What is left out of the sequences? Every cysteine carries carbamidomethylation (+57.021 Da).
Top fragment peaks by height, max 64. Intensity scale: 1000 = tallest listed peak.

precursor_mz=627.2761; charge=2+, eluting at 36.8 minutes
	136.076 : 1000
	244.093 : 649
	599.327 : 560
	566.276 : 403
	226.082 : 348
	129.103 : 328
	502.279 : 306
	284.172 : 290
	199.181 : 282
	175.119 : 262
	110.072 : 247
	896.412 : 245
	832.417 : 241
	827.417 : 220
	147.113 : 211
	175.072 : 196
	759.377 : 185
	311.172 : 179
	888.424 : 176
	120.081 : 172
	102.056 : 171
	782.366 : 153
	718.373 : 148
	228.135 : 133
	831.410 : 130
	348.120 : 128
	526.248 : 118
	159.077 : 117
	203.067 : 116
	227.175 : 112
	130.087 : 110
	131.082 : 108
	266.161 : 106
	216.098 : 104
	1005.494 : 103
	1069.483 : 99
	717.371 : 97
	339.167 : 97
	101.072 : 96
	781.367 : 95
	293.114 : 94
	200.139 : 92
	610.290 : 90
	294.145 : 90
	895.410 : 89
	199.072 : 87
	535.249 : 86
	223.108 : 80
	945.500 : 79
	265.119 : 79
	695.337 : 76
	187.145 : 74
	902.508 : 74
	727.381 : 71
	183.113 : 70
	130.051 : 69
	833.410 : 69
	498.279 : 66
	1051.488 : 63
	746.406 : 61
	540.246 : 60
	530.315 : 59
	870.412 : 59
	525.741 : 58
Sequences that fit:
  DSYENDFVHK (prob. 99%)
PTMs: none
Chemical formula: C55H76N14O20
Intensity explained: 35%
Bonds covered: 6 of 9
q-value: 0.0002
Assigned peaks: 102.056 (imm. E); 110.072 (imm. H); 120.081 (imm. F); 129.103 (y1-H2O); 130.087 (y1-NH3); 136.076 (imm. Y); 147.113 (y1); 175.072 (a2); 203.067 (b2); 266.161 (y2-H2O); 284.172 (y2); 348.120 (b3-H2O); 526.248 (y8++); 530.315 (y4); 759.377 (y6); 870.412 (y7-H2O); 888.424 (y7); 1051.488 (y8)

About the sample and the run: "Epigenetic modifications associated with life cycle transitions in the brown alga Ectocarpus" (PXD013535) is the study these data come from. The analysed material came from Ectocarpus siliculosus. Recorded for this sample: strain: Ec32; material: histones from isolated nuclei; extract: acid-extracted histones, SDS-PAGE gel band, protease digest. Digest: trypsin. Fragment spectra were generated by HCD and measured on Q Exactive HF-X.